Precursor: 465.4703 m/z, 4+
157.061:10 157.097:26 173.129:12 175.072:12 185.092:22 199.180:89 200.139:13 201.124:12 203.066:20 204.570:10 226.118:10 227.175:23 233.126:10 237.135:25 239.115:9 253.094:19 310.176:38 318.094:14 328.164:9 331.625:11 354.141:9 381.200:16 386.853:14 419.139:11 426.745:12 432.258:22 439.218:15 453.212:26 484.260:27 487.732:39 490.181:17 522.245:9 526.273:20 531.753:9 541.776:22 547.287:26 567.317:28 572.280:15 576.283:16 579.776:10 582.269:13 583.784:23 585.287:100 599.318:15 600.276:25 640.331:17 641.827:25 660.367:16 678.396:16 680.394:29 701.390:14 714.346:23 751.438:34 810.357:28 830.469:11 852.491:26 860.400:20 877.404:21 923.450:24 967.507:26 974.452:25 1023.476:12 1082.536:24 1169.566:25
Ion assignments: [(599.318, "y5+"), (714.346, "y6+ +D"), (877.404, "y7+ +Y"), (974.452, "y8+ +P"), (487.732, "y8++"), (579.776, "y10++ +PS"), (386.853, "y10+++"), (237.135, "b2+ +VH"), (453.212, "b4+ +TD"), (600.276, "b5+ +F"), (522.245, "y9-H2O++"), (582.269, "b5-H2O+"), (572.280, "a5+")]
ID: VHTDFTPSPYDHDSLK
ID confidence: almost certain
Modifications: none
Formula: C83H119N21O28
Mass error: -0.7 ppm
Bonds covered: 8 of 15
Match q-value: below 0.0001
Source protein: SAM and SH3 domain-containing protein 3 (Sash3, Q8K352)
Residues the ladder does not order: V1-H2, T3-D4, P7-S8, H12-K16
Probably co-isolated: ILSDDTALKEYK, 3+, precursor 465.92. Ions: b2+ 227.175, y2+ 310.176, y3+ 439.218, y4+ 567.317, y5+ 680.394, y6+ 751.438, y8+ 967.507, y9+ 1082.536, y10+ 1169.566

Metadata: organism=Mus musculus. Proteins were cut into peptides with trypsin. Instrument used: Orbitrap Exploris 480. Fragmentation used: HCD.